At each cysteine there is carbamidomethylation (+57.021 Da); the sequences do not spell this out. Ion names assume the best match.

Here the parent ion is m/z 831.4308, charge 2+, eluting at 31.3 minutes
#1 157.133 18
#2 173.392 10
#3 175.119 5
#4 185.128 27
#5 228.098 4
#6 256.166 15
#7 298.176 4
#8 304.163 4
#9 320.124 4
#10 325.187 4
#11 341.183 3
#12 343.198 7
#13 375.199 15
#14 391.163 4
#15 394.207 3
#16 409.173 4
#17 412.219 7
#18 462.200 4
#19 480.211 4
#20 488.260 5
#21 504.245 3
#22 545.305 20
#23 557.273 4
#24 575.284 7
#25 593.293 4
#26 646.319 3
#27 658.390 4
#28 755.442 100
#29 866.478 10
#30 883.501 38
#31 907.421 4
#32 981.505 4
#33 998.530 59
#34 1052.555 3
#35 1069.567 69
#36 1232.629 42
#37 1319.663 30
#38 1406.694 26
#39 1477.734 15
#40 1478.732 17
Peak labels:
a2	157.133
y1	175.119
b2	185.128
b3	256.166
y2	304.163
b4-H2O	325.187
b4	343.198
y3	375.199
internal-ASSY	409.173
b5-H2O	412.219
y5	545.305
b6-H2O	575.284
b6	593.293
b7-H2O	646.319
y6	658.390
y7	755.442
y8-NH3	866.478
y8	883.501
b9	907.421
y9-NH3	981.505
y9	998.530
y10	1069.567
y11	1232.629
y12	1319.663
y13	1406.694
y14	1477.734
y14 iso1	1478.732
Shortlist:
1. ALASSYADQPLGLAER: high
Modifications: none
Formula: C72H116N20O25
Error: +3.0 ppm
Intensity explained: 91%
Backbone bonds with an ion: 13 of 15
Organism: Ferrimicrobium acidiphilum

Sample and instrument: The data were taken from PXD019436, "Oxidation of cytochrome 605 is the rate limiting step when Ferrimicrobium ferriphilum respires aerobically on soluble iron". Sample organism: Ferrimicrobium acidiphilum DSM 19497. Recorded for this sample: run type: fraction series; strain: DSM 19497; material: cells; fraction: basic reverse phase fraction 08. For digestion, trypsin was used. For these measurements the instrument was Orbitrap Fusion and fragmentation was done by HCD.